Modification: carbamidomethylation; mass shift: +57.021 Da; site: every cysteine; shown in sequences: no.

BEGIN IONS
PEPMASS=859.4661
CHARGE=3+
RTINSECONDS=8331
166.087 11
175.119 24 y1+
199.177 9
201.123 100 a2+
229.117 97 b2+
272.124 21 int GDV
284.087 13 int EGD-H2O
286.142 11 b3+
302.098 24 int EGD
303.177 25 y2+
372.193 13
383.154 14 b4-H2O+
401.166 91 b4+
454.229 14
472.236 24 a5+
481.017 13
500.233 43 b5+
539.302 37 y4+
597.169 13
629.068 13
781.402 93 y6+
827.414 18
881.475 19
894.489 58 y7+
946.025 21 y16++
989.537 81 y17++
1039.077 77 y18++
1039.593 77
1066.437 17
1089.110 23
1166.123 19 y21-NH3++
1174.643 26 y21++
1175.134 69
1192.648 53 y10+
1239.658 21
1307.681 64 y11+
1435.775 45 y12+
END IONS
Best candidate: VEGDVVSLQTLKDANLINQHVQR
Match probability: 99%
PTMs: none | Chemical formula: C110H186N34O37 | Share of listed intensity explained: 76% | Backbone bonds with an ion: 14 of 22 | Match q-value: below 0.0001 | Protein: Large ribosomal subunit protein uL15 (rplO, Q9HWF4) | Protein positions: 85-107 | Neutral mass: 2575.376 Da | Order taken from the database: V1-E2, L8-L11, A14-L16, N18-Q19, H20-V21

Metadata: Material from Pseudomonas aeruginosa PAO1 was analysed. Recorded for this sample: material: cells; medium: M9 minimal medium; time: 16 h (mid-log phase). Proteins were cut into peptides with trypsin. The mass spectrometer used for acquisition was Q Exactive.